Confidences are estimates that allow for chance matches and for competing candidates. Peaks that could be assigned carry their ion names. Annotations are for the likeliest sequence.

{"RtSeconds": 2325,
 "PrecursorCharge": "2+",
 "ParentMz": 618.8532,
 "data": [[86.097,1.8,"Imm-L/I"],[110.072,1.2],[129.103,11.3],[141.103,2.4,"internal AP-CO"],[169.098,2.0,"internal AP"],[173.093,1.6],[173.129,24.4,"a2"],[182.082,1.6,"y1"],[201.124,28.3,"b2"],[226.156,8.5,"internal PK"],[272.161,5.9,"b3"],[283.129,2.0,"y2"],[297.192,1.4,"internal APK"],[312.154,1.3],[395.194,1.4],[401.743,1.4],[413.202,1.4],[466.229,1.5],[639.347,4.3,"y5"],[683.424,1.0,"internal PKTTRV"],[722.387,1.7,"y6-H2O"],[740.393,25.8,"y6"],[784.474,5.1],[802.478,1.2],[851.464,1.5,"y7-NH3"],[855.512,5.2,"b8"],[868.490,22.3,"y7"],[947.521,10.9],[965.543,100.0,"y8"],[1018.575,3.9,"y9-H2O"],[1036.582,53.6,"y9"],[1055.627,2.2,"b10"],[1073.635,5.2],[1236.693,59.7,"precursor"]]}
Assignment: SIAPKTTRVTY
Est. probability: 99%
Also possible: nothing close
Modified residues: none; Calculated monoisotopic mass: 1235.6874 Da; Mass error: +3.6 ppm; Matched intensity: 89%; Bonds covered: 8 of 10; Protein match: Dolichyl-diphosphooligosaccharide--protein glycosyltransferase subunit 2 (RPN2, P04844); Organism: Homo sapiens; Measured neutral mass: 1235.692 Da

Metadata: Derived from Homo sapiens. Experimental condition: extract: MHC class I immunoprecipitated peptides. Measurement was carried out with no protease digestion. Spectra were acquired on orbitrap.